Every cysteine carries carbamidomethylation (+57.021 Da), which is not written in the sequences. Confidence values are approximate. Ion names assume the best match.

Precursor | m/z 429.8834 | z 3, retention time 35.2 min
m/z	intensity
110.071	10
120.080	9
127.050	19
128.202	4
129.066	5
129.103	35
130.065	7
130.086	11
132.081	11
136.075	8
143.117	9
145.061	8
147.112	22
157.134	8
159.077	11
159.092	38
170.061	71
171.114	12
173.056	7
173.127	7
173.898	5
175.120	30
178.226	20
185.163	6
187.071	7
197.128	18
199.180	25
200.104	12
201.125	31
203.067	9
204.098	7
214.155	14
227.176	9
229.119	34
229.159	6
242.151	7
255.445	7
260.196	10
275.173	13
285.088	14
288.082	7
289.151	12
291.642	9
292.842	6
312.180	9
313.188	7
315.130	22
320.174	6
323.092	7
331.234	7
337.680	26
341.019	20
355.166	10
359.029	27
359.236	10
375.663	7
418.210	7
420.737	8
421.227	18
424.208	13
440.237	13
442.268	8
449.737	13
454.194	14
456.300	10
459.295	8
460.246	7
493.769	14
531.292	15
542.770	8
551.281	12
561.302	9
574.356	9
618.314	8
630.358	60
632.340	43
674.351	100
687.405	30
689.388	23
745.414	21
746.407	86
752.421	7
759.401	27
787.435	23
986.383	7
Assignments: imm(H) 110.071, imm(W) 159.092, y1 175.120, y4++ 289.151, y2 312.180, internal AQL 313.188, internal DAQ 315.130, y5++ 337.680, p-NH3+++ 424.208, y3 440.237, y7-NH3++ 449.737, y8++ 493.769, y9-NH3++ 542.770, y9++ 551.281, y5 674.351, y6 787.435
Potential peptides: {"WDAQLPHQHR": 0.99}
Modified residues: none | Theoretical neutral mass: 1286.6269 Da | Intensity explained: 25% | Bonds covered: 8 of 9

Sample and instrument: Proteins were cut into peptides with trypsin. Precursors were fragmented using HCD; instrument: Orbitrap Fusion Lumos.